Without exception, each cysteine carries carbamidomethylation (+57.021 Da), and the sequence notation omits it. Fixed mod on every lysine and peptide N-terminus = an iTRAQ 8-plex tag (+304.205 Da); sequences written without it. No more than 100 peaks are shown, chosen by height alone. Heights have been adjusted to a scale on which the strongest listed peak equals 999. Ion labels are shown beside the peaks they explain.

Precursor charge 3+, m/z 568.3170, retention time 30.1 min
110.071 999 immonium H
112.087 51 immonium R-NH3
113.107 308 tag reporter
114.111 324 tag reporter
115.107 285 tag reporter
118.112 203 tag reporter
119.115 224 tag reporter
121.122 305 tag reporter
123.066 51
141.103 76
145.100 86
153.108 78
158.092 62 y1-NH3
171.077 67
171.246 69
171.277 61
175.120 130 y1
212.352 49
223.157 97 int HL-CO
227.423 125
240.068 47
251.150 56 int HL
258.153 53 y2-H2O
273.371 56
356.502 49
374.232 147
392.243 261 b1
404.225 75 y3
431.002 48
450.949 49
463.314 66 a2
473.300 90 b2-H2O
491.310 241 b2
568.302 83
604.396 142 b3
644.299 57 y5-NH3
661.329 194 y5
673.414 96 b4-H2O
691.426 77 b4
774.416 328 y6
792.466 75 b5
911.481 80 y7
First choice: SVISTHLQEQTR
Match probability: 0.99
Lower-ranked matches: none
Mods: only the fixed ones
Calculated monoisotopic mass: 1701.9317 Da
Intensity explained: 81%
Bond coverage: 9 of 11
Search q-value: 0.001
Species: Capra hircus

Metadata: Species: Capra hircus. Recorded for this sample: strain: Anhui white goat; material: ovary; itraq mix: prepubertal and pubertal ovaries. Digestion of the proteins employed trypsin. These spectra were measured on Q Exactive HF.